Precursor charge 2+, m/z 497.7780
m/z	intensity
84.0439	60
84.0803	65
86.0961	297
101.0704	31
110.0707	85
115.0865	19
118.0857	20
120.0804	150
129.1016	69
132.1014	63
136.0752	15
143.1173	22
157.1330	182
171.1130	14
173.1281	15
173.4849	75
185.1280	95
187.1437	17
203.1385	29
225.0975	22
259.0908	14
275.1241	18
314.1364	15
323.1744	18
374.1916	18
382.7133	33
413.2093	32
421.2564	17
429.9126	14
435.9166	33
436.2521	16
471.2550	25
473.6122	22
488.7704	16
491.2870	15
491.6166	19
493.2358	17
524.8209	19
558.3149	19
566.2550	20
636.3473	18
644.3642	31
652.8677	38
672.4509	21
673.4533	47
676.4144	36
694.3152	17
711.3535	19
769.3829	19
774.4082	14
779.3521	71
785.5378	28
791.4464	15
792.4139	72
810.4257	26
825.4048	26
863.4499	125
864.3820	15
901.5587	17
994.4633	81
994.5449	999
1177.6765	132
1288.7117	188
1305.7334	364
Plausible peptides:
#1 ALVHHSFAL | confident, 99%
Chemical formula: C47H71N13O11 | Explained intensity: 54% | Backbone bonds with an ion: 7 of 8 | Source protein: DNA polymerase alpha catalytic subunit (POLA1, P09884) | Location: 562-570 | Precursor neutral mass: 993.541 Da
Fragment matches:
86.0961  immonium L/I
110.0707  immonium H
120.0804  immonium F
132.1014  y1
157.1330  a2
185.1280  b2
203.1385  y2
323.1744  b6^2
374.1916  int(VHH)
421.2564  b4
488.7704  p-18^2
558.3149  b5
711.3535  y6
774.4082  b7-18
792.4139  b7
810.4257  y7
863.4499  b8
994.5449  p

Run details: The specimen is from Homo sapiens. Experimental condition: run type: fraction series; strain: SK-N-MC expressing HLA-A*02:01; material: cells; health: Ewing sarcoma; treatment: untreated; extract: HLA class I peptides (bb7.2 immunoprecipitation); fraction: 2. The peptides were analyzed without enzymatic digestion. Which instrument? Orbitrap Fusion.